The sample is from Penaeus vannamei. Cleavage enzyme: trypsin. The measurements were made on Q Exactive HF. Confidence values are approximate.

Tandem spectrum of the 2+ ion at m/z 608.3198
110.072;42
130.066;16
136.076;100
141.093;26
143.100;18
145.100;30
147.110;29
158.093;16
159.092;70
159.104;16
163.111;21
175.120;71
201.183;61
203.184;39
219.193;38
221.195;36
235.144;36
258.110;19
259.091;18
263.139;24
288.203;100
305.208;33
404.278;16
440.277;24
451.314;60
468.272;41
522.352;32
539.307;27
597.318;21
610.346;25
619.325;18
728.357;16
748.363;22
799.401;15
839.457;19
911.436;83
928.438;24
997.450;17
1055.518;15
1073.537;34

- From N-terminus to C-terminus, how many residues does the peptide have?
  Its length is 7 residues.

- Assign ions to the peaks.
  175.120 (y1) | 288.203 (y2) | 619.325 (y5) | 748.363 (y6) | 468.272 (b1) | 597.318 (b2) | 728.357 (b3) | 799.401 (b4) | 928.438 (b5) | 158.093 (y1-NH3) | 440.277 (a1) | 136.076 (Imm-Y)

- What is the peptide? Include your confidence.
  [iTRAQ8plex]-YEMAELR
How sure: 99%

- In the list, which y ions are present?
  y1, y2, y5 and y6.

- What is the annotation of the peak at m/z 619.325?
  The ion at m/z 619.325 is y5, corresponding to the last 5 residues (MAELR), charge 1+.